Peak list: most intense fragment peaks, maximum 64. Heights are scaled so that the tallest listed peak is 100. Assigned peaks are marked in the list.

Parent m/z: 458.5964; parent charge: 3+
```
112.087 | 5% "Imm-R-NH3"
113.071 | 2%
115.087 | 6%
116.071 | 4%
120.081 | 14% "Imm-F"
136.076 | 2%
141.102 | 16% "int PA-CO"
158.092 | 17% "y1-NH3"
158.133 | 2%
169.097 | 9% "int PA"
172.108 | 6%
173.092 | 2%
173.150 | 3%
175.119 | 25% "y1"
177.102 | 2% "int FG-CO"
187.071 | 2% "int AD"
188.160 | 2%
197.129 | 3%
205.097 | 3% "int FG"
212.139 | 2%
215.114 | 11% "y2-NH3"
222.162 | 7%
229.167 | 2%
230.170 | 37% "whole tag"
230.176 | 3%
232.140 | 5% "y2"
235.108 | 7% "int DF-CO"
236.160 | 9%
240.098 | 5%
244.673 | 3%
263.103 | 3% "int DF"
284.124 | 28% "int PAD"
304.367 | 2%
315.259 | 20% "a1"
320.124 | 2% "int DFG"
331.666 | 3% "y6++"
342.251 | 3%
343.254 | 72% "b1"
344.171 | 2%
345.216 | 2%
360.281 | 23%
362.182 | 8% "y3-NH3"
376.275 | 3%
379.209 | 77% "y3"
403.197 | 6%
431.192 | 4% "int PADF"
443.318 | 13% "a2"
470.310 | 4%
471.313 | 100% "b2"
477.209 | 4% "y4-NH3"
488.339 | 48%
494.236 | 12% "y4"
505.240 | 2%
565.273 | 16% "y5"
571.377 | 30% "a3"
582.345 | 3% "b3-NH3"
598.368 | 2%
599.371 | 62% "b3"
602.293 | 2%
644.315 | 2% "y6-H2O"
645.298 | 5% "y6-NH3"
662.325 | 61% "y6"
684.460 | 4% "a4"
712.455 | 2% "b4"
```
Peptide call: (tmt)-LQQLPADFGR (99%)
Modified residues: a TMT 6/10/11-plex tag on the N-terminus; Precursor mass error: +0.6 ppm; Matched intensity: 81%; Cleavages seen: 9 of 9; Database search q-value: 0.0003; Observed mass: 1372.767 Da; Stretches of unproven order: none

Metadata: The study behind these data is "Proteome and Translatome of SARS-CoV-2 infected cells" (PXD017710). Source species: Homo sapiens. Recorded for this sample: run type: fraction series; material: cells; fraction: 5. The sample was digested using trypsin. Setup: Q Exactive HF, HCD.